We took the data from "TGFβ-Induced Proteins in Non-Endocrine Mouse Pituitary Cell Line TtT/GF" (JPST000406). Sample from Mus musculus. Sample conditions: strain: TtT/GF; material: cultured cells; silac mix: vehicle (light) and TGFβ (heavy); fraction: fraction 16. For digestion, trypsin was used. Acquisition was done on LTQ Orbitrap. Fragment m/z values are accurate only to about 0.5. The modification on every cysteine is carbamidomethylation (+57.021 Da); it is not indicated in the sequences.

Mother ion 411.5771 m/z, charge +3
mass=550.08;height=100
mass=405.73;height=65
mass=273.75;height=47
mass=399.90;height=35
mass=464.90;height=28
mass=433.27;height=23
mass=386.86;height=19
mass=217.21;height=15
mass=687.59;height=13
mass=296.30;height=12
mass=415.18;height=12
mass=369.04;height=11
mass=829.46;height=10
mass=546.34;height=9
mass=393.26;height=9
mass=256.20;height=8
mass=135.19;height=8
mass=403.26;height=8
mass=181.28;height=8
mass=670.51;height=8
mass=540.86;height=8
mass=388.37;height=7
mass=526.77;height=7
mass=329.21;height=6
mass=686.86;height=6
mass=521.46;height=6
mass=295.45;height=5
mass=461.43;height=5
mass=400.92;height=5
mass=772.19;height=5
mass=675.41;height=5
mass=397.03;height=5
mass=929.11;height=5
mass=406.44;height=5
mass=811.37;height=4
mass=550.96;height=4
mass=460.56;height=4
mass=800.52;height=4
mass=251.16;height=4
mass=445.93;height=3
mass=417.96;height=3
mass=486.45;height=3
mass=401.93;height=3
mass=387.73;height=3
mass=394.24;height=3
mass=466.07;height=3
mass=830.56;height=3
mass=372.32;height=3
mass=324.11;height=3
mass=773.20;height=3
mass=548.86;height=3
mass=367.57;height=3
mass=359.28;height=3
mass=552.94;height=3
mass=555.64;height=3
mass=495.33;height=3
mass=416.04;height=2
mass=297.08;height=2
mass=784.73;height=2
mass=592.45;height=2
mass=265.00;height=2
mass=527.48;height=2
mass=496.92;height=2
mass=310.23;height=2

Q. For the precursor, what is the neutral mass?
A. Neutral mass = 3 × (m/z − 1.00728) = 1231.709 Da.

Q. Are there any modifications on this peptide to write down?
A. Modified: yes (a heavy SILAC label on K1 and a heavy SILAC label on R11).

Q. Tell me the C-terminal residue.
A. That is arginine (R).

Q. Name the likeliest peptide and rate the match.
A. K(+6.02)GLVGPELHDR(+6.02)
How sure: 99%

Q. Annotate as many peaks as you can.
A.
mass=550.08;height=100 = y10++
mass=405.73;height=65 = parent-H2O+++
mass=273.75;height=47 = y4++
mass=399.90;height=35 = ?
mass=464.90;height=28 = y8++
mass=433.27;height=23 = y3
mass=386.86;height=19 = y6++
mass=217.21;height=15 = y3++
mass=687.59;height=13 = b7
mass=296.30;height=12 = y2
mass=415.18;height=12 = y7++ or y3-H2O
mass=369.04;height=11 = ?
mass=829.46;height=10 = y7
mass=546.34;height=9 = y4
mass=393.26;height=9 = ?
mass=256.20;height=8 = ?
mass=135.19;height=8 = ?
mass=403.26;height=8 = ?
mass=181.28;height=8 = y1
mass=670.51;height=8 = b7-NH3
mass=540.86;height=8 = ?
mass=388.37;height=7 = ?
mass=526.77;height=7 = ?
mass=329.21;height=6 = ?
mass=686.86;height=6 = ?
mass=521.46;height=6 = y9++
mass=295.45;height=5 = ?
mass=461.43;height=5 = b5
mass=400.92;height=5 = ?
mass=772.19;height=5 = ?
mass=675.41;height=5 = y5
mass=397.03;height=5 = ?
mass=929.11;height=5 = ?
mass=406.44;height=5 = ?
mass=811.37;height=4 = ?
mass=550.96;height=4 = ?
mass=460.56;height=4 = ?
mass=800.52;height=4 = b8
mass=251.16;height=4 = ?
mass=445.93;height=3 = ?
mass=417.96;height=3 = ?
mass=486.45;height=3 = ?
mass=401.93;height=3 = ?
mass=387.73;height=3 = ?
mass=394.24;height=3 = ?
mass=466.07;height=3 = ?
mass=830.56;height=3 = y7 13C
mass=372.32;height=3 = ?
mass=324.11;height=3 = ?
mass=773.20;height=3 = ?
mass=548.86;height=3 = ?
mass=367.57;height=3 = ?
mass=359.28;height=3 = ?
mass=552.94;height=3 = ?
mass=555.64;height=3 = ?
mass=495.33;height=3 = ?
mass=416.04;height=2 = ?
mass=297.08;height=2 = ?
mass=784.73;height=2 = ?
mass=592.45;height=2 = ?
mass=265.00;height=2 = ?
mass=527.48;height=2 = ?
mass=496.92;height=2 = ?
mass=310.23;height=2 = ?

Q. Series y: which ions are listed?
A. y1, y2, y3, y4, y5, y6, y7, y8, y9 and y10.

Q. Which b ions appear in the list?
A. b5, b7 and b8.

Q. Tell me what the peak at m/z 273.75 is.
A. The peak at m/z 273.75 is assigned to y4++, which represents the last 4 residues (LHDR), charge 2+.